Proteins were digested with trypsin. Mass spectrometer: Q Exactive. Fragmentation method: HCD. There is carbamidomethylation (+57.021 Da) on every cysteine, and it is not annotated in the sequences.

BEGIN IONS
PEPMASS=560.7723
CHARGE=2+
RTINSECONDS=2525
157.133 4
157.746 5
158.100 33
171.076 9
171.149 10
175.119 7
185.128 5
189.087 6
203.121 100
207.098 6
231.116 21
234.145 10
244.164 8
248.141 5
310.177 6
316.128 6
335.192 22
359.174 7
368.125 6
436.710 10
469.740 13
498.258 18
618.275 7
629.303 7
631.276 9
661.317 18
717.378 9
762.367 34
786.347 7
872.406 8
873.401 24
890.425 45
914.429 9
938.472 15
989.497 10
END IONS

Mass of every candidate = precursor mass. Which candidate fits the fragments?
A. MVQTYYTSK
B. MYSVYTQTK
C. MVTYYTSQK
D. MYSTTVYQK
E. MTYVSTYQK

Option A. Matched fragment ions of the b and y series: 10 for A, 1 for B, 3 for C, 1 for D and 1 for E.

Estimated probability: 99%
Identified fragments: internal TS-H2O at 171.076, internal TS at 189.087, a2 at 203.121, b2 at 231.116, y2 at 234.145, y3 at 335.192, b3 at 359.174, y7-H2O++ at 436.710, y4 at 498.258, y5 at 661.317, y6 at 762.367, b6 at 786.347, y7-H2O at 872.406, y7-NH3 at 873.401, y7 at 890.425, y8 at 989.497